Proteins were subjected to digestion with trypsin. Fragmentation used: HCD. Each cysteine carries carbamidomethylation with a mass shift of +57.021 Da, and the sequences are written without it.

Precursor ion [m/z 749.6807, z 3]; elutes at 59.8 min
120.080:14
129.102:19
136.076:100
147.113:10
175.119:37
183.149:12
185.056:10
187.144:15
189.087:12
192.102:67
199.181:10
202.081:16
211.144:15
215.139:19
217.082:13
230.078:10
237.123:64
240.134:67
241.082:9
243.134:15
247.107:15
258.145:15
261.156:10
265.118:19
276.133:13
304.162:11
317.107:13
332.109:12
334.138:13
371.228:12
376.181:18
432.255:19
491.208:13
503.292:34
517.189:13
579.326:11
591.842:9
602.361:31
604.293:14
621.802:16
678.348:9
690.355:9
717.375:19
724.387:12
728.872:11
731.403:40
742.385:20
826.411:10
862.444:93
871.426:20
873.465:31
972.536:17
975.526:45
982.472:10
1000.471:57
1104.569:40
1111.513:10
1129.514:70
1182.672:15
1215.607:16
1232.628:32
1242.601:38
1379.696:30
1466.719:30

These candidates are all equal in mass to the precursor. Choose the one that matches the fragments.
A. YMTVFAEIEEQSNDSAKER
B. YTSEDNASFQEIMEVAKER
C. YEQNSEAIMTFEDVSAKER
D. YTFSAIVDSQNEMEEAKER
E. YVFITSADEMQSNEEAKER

B

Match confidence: 99%
Ions assigned: 136.08 Y immonium; 862.44 y7; 240.13 KE-H2O internal; 237.12 a2; 975.53 y8; 731.40 y6; 1104.57 y9; 175.12 y1; 503.29 y4; 1232.63 y10; 602.36 y5; 1379.70 y11; 1466.72 y12; 432.26 y3; 265.12 b2; 215.14 EI-CO internal; 202.08 DN-CO internal; 1215.61 y10-NH3; 243.13 EI internal; 247.11 b2-H2O; 258.15 KE internal; 120.08 F immonium; 334.14 b3-H2O; 217.08 SE internal; 276.13 FQ internal; 332.11 SED internal; 189.09 TS internal; 304.16 y2; 230.08 DN internal; 826.41 y14++; 690.36 y11++